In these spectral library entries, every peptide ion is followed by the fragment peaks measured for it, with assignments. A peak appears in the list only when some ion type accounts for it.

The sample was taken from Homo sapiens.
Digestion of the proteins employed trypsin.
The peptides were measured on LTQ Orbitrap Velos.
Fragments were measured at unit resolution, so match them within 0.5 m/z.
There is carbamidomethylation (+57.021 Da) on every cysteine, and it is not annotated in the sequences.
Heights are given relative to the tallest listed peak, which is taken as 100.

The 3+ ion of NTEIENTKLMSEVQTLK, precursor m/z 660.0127
216.10	5	b2
327.06	6	b3-H2O
344.98	4	b3
361.18	7	y3
440.21	4	b4-H2O
458.25	4	b4
489.11	5	y4
578.67	15	b10-H2O^2+
588.45	14	y5 or y15^3+
639.05	30	y11^2+
696.48	10	y12^2+
717.30	4	y6
760.81	26	y13^2+
784.30	4	b7-H2O
786.37	4	y7-H2O
804.31	38	y7
805.37	7	y7 iso1
808.52	9	y14-H2O^2+
817.53	65	y14^2+
872.82	15	y15-H2O^2+
882.15	100	y15^2+
907.58	12	b16-H2O^2+
916.41	4	b16^2+
935.40	16	y8
1048.45	7	y9
Certainty: 99%

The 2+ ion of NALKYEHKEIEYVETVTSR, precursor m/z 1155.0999
462.11	11	y4
563.30	31	y5
692.44	19	y6
838.24	20	b7-H2O
856.47	19	b7
857.49	10	b7 iso1
954.44	73	y8
966.26	11	b8-H2O
984.34	35	b8
1006.03	62	y16^2+
1062.99	57	y17^2+
1083.42	55	y9
1096.50	32	b9-NH3
1113.64	10	b9
1196.42	54	y10
1197.57	11	y10 iso1
1307.57	24	y11-H2O
1325.42	79	y11
1338.67	11	b11-NH3
1355.63	41	b11
1501.77	11	b12-NH3
1518.71	16	b12
1590.69	100	y13
1591.86	61	y13 iso1
1719.70	29	y14
1882.97	51	y15
1883.97	27	y15 iso1
Certainty: 99%

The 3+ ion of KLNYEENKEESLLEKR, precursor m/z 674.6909
303.27	30	y2
432.23	10	y3
545.33	19	y4
546.26	4	y4 iso1
623.60	22	y10^2+
632.11	18	y15^3+
639.45	18	b10^2+
658.49	11	y5
745.37	23	y6
746.33	11	y6 iso1
752.36	14	y12^2+
777.33	11	b6
778.33	6	b6 iso1
834.18	27	y13^2+
851.54	18	b14-H2O^2+
856.43	6	y7-H2O
860.31	22	b14^2+
874.42	20	y7
875.43	7	y7 iso1
891.13	78	y14^2+
924.69	22	b15^2+
947.65	100	y15^2+
1003.42	13	y8
1004.30	6	y8 iso1
1019.45	8	b8
Certainty: 99%